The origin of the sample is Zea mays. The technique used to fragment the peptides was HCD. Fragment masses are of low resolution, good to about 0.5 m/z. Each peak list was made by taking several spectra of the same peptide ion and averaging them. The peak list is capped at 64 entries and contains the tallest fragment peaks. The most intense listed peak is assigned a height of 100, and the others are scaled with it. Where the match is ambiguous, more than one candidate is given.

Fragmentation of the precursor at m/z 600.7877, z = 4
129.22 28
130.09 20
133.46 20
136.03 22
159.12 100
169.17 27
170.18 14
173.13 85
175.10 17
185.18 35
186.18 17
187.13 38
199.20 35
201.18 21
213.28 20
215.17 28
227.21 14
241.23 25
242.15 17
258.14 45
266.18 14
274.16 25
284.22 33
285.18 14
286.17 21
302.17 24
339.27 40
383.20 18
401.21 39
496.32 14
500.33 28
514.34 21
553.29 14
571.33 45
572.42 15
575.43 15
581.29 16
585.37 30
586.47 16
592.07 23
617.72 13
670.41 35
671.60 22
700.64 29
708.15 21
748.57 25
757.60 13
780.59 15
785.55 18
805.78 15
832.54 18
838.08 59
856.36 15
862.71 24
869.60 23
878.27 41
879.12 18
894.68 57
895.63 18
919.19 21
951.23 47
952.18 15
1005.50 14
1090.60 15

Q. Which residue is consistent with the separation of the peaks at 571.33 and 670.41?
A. Measured gap 99.08 versus residue mass 99.07: a match to valine (V).

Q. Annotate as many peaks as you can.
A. [(284.22, "y2"), (571.33, "y5"), (286.17, "y5 2+"), (670.41, "y6"), (785.55, "y7"), (856.36, "y8"), (1090.60, "y10"), (581.29, "y11 2+"), (780.59, "y14 2+"), (838.08, "y15 2+"), (894.68, "y16 2+"), (215.17, "b2"), (401.21, "b3"), (266.18, "y2-H2O"), (383.20, "b3-H2O"), (187.13, "a2"), (585.37, "a5"), (500.33, "y4 or b4"), (951.23, "y17 2+ or b17 2+"), (159.12, "immonium W"), (572.42, "y5 M+1")]

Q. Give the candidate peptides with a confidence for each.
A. VDWVLLDNFHASM[Oxidation]ADVASEHK
Confidence in the match: 99%
Runners-up: n/a